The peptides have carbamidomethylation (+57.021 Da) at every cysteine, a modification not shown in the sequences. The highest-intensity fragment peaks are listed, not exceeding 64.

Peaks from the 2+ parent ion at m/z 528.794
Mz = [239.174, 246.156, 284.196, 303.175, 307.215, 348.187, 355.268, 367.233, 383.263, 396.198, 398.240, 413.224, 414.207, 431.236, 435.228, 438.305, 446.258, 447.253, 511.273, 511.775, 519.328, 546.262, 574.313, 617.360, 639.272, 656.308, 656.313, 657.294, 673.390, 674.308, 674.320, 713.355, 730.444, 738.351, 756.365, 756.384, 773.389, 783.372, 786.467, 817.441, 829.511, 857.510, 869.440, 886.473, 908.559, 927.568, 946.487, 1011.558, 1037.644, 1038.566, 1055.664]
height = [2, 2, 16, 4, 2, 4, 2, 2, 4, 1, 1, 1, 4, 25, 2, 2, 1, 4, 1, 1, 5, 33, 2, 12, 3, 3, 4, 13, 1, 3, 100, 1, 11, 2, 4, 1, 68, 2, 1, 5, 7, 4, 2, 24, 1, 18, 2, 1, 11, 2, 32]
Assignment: GLLVQDQGAR
Confidence in the match: 99%
Modified residues: none; Chemical formula: C44H77N15O15; Matched intensity: 67%; Backbone bonds with an ion: 7 of 9; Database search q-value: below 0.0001; Taxon: Caulobacter vibrioides; Precursor neutral mass: 1055.573 Da
Peak labels: y(2) +AR = 246.156, y(3) +G = 303.175, y(4) +Q = 431.236, y(5) +D = 546.262, y(6) +Q = 674.320, y(7) +V = 773.389, y(8) +L = 886.473, b(3) +GLL = 284.196, b(4) +V = 383.263, y(4)-18 = 413.224, y(4)-17 = 414.207, y(6)-18 = 656.313, y(6)-17 = 657.294, y(7)-17 = 756.365, y(8)-17 = 869.440, y(8)-17^2+ = 435.228, a(4) = 355.268
Probable second peptide in the scan: KPVIGIVGGSK/2 at m/z 527.83, with y(4) = 348.187, b(4) = 438.305, y(5) = 447.253, y(7) = 617.360, y(8) = 730.444, y(9) = 829.511, b(10) = 908.559

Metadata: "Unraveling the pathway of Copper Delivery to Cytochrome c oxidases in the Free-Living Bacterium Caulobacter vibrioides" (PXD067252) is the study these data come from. The sample derives from Caulobacter vibrioides NA1000. The sample: strain: NA1000; material: whole cells. The digesting enzyme was trypsin. Spectra were acquired on timsTOF Pro.